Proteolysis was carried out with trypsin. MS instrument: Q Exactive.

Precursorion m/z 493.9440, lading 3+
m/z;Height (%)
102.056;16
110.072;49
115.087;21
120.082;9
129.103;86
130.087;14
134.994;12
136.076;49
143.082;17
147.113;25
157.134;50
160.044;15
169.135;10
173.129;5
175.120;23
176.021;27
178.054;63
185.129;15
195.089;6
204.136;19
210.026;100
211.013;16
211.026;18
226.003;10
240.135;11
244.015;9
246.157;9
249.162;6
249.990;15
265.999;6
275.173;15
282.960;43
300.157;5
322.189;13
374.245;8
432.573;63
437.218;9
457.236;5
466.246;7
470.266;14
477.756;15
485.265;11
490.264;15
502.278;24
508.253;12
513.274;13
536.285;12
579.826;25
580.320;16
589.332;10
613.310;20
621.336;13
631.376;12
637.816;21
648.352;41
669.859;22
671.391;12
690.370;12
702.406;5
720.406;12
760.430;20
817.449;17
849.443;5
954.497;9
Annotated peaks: y_1 (147.113) | y_2 (204.136) | y_3 (275.173) | y_4 (374.245) | y_6 (631.376) | y_7 (760.430) | y_11^2 (579.826) | y_12^2 (648.352) | y_12^3 (432.573) | y_13^3 (470.266) | b_2 (185.129) | b_3 (322.189) | b_5 (508.253) | b_6 (621.336) | b_7 (720.406) | b_8 (849.443) | y_1-H2O (129.103) | y_1-NH3 (130.087) | y_5-H2O (485.265) | b_7-H2O (702.406) | a_2 (157.134) | int GEL (300.157) | int LHGE (437.218) | imm(E) (102.056) | imm(H) (110.072)
Interpretation: ALHGELVEKEVAGK
Conf.: almost certain, 99%
Other possibilities: n/a
Elemental formula: C65H110N18O21; Calculated monoisotopic mass: 1478.8093 Da; Precursor error: +0.6 ppm; Share of listed intensity explained: 43%; Cleavages seen: 11 of 13; Neutral mass: 1478.810 Da; Residues the ladder does not order: G4-E5, K9-E10